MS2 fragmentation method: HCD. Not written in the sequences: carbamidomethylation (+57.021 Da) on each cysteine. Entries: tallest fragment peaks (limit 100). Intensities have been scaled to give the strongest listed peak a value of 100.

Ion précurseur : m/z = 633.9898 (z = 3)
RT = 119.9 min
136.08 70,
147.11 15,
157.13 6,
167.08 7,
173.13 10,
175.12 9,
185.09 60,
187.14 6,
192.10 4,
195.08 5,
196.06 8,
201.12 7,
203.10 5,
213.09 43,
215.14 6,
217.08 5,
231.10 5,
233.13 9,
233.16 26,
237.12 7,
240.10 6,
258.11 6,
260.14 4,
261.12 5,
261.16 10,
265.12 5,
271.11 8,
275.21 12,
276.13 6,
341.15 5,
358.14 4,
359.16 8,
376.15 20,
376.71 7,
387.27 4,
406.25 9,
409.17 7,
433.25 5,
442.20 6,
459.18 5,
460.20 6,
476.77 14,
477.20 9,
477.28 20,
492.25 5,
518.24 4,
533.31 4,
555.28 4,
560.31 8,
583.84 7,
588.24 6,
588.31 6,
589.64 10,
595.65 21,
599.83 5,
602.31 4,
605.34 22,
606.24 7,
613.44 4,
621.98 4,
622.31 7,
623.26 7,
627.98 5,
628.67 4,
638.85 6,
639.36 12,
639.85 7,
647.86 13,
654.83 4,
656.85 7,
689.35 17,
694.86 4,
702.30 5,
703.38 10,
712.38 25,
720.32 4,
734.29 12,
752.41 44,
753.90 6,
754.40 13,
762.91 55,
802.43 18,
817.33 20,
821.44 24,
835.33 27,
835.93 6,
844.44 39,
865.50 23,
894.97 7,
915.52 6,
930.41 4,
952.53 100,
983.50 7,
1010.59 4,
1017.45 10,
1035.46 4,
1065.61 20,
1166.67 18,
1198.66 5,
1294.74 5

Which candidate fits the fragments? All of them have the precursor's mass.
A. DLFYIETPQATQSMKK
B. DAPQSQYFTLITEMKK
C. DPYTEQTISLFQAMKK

DPYTEQTISLFQAMKK, listed as C.

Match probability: 98%
Labelled peaks:
imm(Y)	136.08
y1	147.11
internal-IS-CO	173.13
a2	185.09
internal-TI-CO	187.14
b2-H2O	195.08
internal-IS	201.12
internal-TE-CO	203.10
b2	213.09
internal-TI	215.14
internal-TE	231.10
internal-PY-CO	233.13
internal-YT-CO	237.12
internal-EQ-H2O	240.10
internal-EQ	258.11
internal-MK	260.14
internal-PY	261.12
internal-YT	265.12
y2	275.21
internal-FQ	276.13
internal-TEQ-H2O	341.15
b3-H2O	358.14
internal-TEQ	359.16
b3	376.15
y6++	376.71
y3	406.25
y7++	433.25
b4-H2O	459.18
y8++	476.77
b4	477.20
y4	477.28
y9++	533.31
y10++	583.84
b5-H2O	588.24
y15+++	595.65
y5	605.34
b5	606.24
prec-H2O+++	627.98
y11-H2O++	638.85
y11-NH3++	639.36
y11++	647.86
y12-H2O++	703.38
y12++	712.38
internal-PYTEQT	720.32
b6	734.29
y6	752.41
y13-H2O++	753.90
y13++	762.91
b7-H2O	817.33
y14-NH3++	835.93
y14++	844.44
y7	865.50
y8	952.53
b9-H2O	1017.45
b9	1035.46
y9	1065.61
y10	1166.67
Further peaks fit a co-eluting peptide: IFSELNSTEMHLIIVR/3 at m/z 634.68, with y1 175.12, b2 261.16, y3 387.27, y5 613.44, y8 1010.59, y10 1198.66